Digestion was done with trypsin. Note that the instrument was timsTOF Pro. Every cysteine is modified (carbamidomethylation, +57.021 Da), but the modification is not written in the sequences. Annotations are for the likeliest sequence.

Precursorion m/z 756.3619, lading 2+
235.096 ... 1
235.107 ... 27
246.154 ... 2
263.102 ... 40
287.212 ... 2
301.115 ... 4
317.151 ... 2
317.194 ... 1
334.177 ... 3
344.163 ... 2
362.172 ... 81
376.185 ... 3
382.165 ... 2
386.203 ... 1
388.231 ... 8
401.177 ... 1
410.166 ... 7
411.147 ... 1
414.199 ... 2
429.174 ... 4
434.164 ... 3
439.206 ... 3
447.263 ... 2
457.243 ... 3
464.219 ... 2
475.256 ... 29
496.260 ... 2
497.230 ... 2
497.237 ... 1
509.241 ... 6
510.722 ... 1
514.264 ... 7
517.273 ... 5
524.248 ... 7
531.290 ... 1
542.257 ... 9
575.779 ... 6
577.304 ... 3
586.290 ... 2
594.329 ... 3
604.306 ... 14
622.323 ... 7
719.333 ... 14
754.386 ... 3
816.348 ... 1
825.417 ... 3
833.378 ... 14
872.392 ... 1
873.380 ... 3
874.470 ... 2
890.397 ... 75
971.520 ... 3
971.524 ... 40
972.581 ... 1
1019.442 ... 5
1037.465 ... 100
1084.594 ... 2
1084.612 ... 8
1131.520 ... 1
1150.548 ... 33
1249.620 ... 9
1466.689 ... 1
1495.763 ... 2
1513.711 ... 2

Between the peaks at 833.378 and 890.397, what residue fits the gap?
Delta = 57.019; match: glycine (G) (residue mass 57.021).

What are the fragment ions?
| m/z | ion |
|---|---|
| 246.15 | y2 |
| 317.19 | y3 |
| 388.23 | y4 |
| 517.27 | y5 |
| 604.31 | y6 |
| 719.33 | y7 |
| 833.38 | y8 |
| 890.40 | y9 |
| 1037.47 | y10 |
| 1150.55 | y11 |
| 575.78 | y11++ |
| 1249.62 | y12 |
| 263.10 | b2 |
| 362.17 | b3 |
| 475.26 | b4 |
| 622.32 | b5 |
| 586.29 | y6-H2O |
| 816.35 | y8-NH3 |
| 872.39 | y9-H2O |
| 510.72 | y10-NH3++ |
| 344.16 | b3-H2O |
| 457.24 | b4-H2O |
| 235.11 | a2 |
| 334.18 | a3 |
| 447.26 | a4 |
| 594.33 | a5 |
| 434.16 | internal FGND |

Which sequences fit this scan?
DFVIFGNDSEAAAR
Confidence: near certain
Also possible: none close

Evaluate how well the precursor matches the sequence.
The error is +2.7 ppm relative to the theoretical m/z of 756.3599.

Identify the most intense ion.
At m/z 1037.465: y10, corresponding to the last 10 residues (FGNDSEAAAR), charge 1+.

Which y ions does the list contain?
y2, y3, y4, y5, y6, y7, y8, y9, y10, y11 and y12.

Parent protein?
Outer membrane protein (CCNA_01956, A0A0H3C8M2), residues 129 to 142.